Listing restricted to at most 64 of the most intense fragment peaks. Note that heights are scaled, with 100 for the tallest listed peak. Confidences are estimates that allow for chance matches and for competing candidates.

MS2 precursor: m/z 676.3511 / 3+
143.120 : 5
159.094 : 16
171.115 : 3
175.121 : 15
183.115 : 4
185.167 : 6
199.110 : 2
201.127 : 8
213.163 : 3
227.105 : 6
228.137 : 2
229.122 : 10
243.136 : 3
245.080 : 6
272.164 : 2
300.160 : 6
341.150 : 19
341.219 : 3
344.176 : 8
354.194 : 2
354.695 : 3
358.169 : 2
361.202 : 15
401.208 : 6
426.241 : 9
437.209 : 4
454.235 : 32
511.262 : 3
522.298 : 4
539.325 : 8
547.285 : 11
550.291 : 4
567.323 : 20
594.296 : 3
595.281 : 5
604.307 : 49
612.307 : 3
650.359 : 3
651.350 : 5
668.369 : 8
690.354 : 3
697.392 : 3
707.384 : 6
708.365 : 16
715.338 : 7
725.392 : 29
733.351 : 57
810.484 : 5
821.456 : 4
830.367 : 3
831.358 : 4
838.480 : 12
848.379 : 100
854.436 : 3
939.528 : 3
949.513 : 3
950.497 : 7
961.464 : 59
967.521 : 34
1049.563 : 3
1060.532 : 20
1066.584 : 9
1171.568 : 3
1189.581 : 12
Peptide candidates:
* PENLITGIEVIDEGWWR [almost certain]
Elemental formula: C93H139N23O28; Bond coverage: 15 of 16; Neutral mass: 2026.031 Da; Stretches of unproven order: P1-E2
Labelled peaks: internal GI-28 at 143.120, imm W at 159.094, internal GI at 171.115, y1 at 175.121, internal VI-28 at 185.167, a2 at 199.110, internal EV-28 at 201.127, internal VI at 213.163, b2 at 227.105, internal NL at 228.137, internal EV at 229.122, internal IE at 243.136, internal DE at 245.080, internal ITG at 272.164, internal GIE at 300.160, b3 at 341.150, y2-17 at 344.176, y2 at 361.202, internal TGIE at 401.208, a4 at 426.241, b4-17 at 437.209, b4 at 454.235, a5 at 539.325, y3 at 547.285, b5-17 at 550.291, b5 at 567.323, y4 at 604.307, b6-18 at 650.359, b6 at 668.369, a7 at 697.392, b7-18 at 707.384, b7-17 at 708.365, y5-18 at 715.338, b7 at 725.392, y5 at 733.351, a8 at 810.484, b8-17 at 821.456, y6-18 at 830.367, y6-17 at 831.358, b8 at 838.480, y6 at 848.379, a9 at 939.528, b9-18 at 949.513, b9-17 at 950.497, y7 at 961.464, b9 at 967.521, b10-17 at 1049.563, y8 at 1060.532, b10 at 1066.584, y9-18 at 1171.568, y9 at 1189.581

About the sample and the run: The sample was prepared from Homo sapiens. Fragmented by HCD.